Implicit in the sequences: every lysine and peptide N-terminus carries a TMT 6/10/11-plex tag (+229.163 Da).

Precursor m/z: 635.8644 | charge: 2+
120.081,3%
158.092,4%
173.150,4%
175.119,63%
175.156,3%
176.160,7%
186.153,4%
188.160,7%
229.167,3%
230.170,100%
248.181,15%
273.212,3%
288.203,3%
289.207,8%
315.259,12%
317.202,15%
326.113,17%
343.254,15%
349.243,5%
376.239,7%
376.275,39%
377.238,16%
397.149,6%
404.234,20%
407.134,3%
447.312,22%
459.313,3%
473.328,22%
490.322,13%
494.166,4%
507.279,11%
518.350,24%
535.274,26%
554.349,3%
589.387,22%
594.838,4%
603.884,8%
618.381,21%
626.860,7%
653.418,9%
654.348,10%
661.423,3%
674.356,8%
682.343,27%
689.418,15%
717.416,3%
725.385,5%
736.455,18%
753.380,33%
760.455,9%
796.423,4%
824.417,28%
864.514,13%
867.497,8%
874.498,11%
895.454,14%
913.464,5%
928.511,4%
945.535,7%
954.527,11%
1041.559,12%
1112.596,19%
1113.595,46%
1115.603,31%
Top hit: SSMFAAAK (secure)
Chemical formula: C51[13C]8H97N11[15N]2O15S
Share of listed intensity explained: 50%
Bond coverage: 7 of 7
Source protein: LD02979p (RanBP3, Q9VCI7)
Position in protein: 111-118
Species: Drosophila melanogaster
Stretches of unproven order: none
Matched peaks:
| m/z | ion |
|---|---|
| 376.275 | y1 |
| 447.312 | y2 |
| 518.350 | y3 |
| 589.387 | y4 |
| 736.455 | y5 |
| 867.497 | y6 |
| 954.527 | y7 |
| 317.202 | b1 |
| 404.234 | b2 |
| 535.274 | b3 |
| 682.343 | b4 |
| 753.380 | b5 |
| 824.417 | b6 |
| 895.454 | b7 |
| 289.207 | a1 |
| 376.239 | a2 |
| 507.279 | a3 |
| 654.348 | a4 |
| 725.385 | a5 |
| 796.423 | a6 |
| 626.860 | prec-H2O++ |
| 120.081 | immonium F |
| 230.170 | whole tag |

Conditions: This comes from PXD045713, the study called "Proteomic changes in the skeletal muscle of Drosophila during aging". Biological source: Drosophila melanogaster. Sample conditions: run type: fraction series; strain: w1118; material: thorax (skeletal muscle), male; mixed conditions: age 1 week and 8 weeks; fraction: 7. Digested with trypsin. The spectra come from Orbitrap Fusion, and fragmentation was by HCD.